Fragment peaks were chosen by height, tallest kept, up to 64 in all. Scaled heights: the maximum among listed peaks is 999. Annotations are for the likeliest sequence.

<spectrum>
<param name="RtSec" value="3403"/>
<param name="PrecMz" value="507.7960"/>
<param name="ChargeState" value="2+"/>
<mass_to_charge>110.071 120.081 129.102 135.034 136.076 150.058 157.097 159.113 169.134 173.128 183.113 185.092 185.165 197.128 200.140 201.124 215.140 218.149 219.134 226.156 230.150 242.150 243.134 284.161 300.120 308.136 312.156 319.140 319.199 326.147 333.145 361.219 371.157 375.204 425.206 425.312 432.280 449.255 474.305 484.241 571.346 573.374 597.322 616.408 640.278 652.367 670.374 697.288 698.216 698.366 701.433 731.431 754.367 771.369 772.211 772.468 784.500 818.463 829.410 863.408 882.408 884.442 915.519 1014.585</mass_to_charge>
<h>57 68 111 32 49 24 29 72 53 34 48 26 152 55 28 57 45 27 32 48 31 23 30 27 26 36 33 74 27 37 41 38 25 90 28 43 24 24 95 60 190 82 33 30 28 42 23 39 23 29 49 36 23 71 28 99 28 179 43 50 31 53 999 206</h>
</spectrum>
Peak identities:
- y9, 915.519
- prec, 1014.585
- y8, 818.463
- int. PSDAL, 484.241
- y2-17, 201.124
- b2, 197.128
- a2, 169.134
- y7, 731.431
- int. PSDALL, 597.322
- y6, 616.408
- y2-18, 200.140
- y3, 319.199
- b3, 284.161
- y2, 218.149
- int. PSD, 300.120
- int. PSDA, 371.157
- y4, 432.280
- y9-18^2, 449.255
ID: VPSDALLTKA
Confidence: almost certain
Also possible: none
Modified residues: none | Calculated mass: 1013.5757 Da | Protein: Caspase recruitment domain-containing protein 8 (CARD8, Q9Y2G2) | Residues: 337-346

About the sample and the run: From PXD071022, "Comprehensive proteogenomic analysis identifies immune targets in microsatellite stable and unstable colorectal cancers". organism=Homo sapiens. Recorded for this sample: material: primary tumor tissue (colon); clinical group: colorectal adenocarcinoma; extract: HLA class I peptides (W6/32 immunoprecipitation). Undigested sample; no protease applied. The instrument was Orbitrap Ascend.